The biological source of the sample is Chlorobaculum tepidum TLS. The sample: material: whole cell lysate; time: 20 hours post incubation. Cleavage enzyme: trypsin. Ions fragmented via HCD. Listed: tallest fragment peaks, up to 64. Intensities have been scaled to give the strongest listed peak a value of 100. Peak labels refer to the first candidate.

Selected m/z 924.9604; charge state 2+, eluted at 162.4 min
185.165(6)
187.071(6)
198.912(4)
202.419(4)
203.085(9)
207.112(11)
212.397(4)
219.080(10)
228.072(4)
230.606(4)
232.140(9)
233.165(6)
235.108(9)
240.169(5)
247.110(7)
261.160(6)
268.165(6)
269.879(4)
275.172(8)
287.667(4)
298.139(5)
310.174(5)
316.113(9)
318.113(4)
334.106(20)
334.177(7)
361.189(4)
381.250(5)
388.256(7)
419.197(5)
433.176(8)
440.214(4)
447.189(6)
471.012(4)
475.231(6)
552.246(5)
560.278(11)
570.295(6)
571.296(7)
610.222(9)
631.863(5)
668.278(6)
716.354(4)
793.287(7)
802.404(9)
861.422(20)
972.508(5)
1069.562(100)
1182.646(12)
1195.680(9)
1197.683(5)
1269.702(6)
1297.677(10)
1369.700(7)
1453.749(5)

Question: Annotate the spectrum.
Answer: {"232.140": "y(2)", "560.278": "y(6)", "802.404": "y(8)", "972.508": "y(10)", "1069.562": "y(11)", "1182.646": "y(12)", "1297.677": "y(13)", "235.108": "b(2)", "334.177": "b(3)", "552.246": "b(5)", "207.112": "a(2)", "187.071": "int AD", "219.080": "int M[Oxidation]A", "247.110": "int VM[Oxidation]", "268.165": "int IPG", "334.106": "int M[Oxidation]AD", "381.250": "int IPGI", "433.176": "int VM[Oxidation]AD", "447.189": "int M[Oxidation]ADI"}

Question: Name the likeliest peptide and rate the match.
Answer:
- SFVM[Oxidation]ADIPGIIEGAAEGR (0.99)

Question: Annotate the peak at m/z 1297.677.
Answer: It is y(13) at m/z 1297.677: the last 13 residues (DIPGIIEGAAEGR), charge 1+.

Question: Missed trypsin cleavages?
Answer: Missed cleavages: none.